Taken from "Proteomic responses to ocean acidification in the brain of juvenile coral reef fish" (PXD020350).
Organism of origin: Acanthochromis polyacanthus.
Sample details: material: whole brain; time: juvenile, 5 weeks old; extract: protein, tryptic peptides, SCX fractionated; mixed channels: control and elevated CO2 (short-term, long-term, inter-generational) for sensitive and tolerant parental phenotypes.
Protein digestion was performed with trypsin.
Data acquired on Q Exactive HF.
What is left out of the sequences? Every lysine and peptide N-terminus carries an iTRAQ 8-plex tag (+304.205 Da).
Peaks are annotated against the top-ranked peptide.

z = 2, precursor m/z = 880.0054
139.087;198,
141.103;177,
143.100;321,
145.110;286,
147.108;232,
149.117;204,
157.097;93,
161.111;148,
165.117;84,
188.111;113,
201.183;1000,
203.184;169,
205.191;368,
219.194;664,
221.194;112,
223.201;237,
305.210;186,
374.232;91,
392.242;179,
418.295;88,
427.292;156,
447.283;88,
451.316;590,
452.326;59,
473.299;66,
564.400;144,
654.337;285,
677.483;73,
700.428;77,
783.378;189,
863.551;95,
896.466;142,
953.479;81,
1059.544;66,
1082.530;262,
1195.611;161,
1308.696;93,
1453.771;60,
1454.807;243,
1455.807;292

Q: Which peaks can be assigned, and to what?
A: y1 = 451.316; b3 = 654.337; b7 = 1082.530; b4 = 783.378; intact tag = 305.210; b1 = 392.242; b8 = 1195.611; y2 = 564.400; b5 = 896.466; y5 = 863.551; b9 = 1308.696; b6 = 953.479; y3 = 677.483

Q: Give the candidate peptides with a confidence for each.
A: SFDELGEIIK
ID confidence: 99%

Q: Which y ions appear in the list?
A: y1, y2, y3 and y5.

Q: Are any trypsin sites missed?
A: Missed sites: 0.